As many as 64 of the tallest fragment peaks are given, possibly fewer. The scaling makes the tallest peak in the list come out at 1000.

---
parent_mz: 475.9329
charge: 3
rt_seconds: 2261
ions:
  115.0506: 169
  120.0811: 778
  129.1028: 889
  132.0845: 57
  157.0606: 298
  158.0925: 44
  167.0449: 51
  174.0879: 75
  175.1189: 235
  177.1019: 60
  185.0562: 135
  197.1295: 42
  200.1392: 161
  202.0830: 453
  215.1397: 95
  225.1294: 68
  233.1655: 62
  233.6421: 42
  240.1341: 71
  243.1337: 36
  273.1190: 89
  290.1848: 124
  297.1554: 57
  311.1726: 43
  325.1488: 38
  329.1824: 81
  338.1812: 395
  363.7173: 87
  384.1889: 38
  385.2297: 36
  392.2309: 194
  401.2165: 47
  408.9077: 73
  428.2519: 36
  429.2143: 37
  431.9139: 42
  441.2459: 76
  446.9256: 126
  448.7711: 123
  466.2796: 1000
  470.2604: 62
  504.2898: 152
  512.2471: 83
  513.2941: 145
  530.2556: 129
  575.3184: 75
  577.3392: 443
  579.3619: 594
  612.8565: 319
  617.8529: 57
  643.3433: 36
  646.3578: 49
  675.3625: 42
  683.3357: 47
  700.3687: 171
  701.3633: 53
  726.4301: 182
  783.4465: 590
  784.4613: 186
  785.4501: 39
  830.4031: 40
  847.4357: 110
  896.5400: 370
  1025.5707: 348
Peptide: SNAKEIGFIKYR, very strong
Modified residues: none | Elemental formula: C65H104N18O18 | Calculated monoisotopic mass: 1424.7776 Da | Precursor error: -0.5 ppm | Order not fixed by the main ion series: none
Labelled peaks:
y3	466.2796
immonium F	120.0811
y4	579.3619
y6	783.4465
b2	202.0830
y9++	577.3392
y2	338.1812
y7	896.5400
y8	1025.5707
y10++	612.8565
y1	175.1189
y6++	392.2309
y5	726.4301
b7	700.3687
AK internal	200.1392
y8-H2O++	504.2898
y8++	513.2941
b2-NH3	185.0562
b5	530.2556
y11+++	446.9256
y4++	290.1848
y7++	448.7711
b8	847.4357
EI-CO internal	215.1397
b3	273.1190
y5++	363.7173
b5-H2O	512.2471
AKE internal	329.1824
a2	174.0879
y10+++	408.9077
y3-NH3++	225.1294
precursor-NH3+++	470.2604
b4	401.2165
b7-NH3	683.3357
y1-NH3	158.0925
AKE-H2O internal	311.1726
y3++	233.6421
b8-NH3	830.4031
b4-NH3	384.1889
KEIG internal	428.2519
EI internal	243.1337
y9+++	385.2297
b6	643.3433

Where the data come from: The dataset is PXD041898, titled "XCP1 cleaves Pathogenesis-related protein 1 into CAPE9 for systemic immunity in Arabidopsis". Source organism: Arabidopsis thaliana. The sample: material: Leaf; genotype: wild type; treatment: salicylic acid. The peptides come from proteins digested with trypsin. The instrument in this experiment was Q Exactive HF.